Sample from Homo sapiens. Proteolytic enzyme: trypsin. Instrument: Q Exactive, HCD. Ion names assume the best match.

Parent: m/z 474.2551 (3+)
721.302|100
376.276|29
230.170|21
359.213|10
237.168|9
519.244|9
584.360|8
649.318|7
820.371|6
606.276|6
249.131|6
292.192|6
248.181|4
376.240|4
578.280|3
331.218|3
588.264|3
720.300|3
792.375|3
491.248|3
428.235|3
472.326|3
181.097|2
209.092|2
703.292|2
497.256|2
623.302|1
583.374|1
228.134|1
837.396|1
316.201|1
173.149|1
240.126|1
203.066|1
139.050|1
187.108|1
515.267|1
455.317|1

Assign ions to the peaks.
y1 +K(tmt) at 376.28, y2^2 +P at 237.17, b1 +(tmt)-E at 359.21, b2 +C(cam) at 519.24, b3 +S at 606.28, b4 +D at 721.30, b5 +V at 820.37, y2-18 at 455.32, y3-18 at 583.37, y3-17 at 584.36, b3-18 at 588.26, b4-18 at 703.29, a1 at 331.22, a2 at 491.25, a3 at 578.28, a5 at 792.38, internal SD at 203.07, internal VQ at 228.13, intact tag at 230.17

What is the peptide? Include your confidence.
(tmt)-EC(cam)SDVQPK(tmt) (99%)

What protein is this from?
NADH dehydrogenase [ubiquinone] 1 alpha subcomplex subunit 2 (NDUFA2, O43678), residues 57 to 64.

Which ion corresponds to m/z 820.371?
The ion observed at m/z 820.371 is b5. It represents the first 5 residues (ECSDV), charge 1+.

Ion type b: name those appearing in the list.
b1, b2, b3, b4 and b5.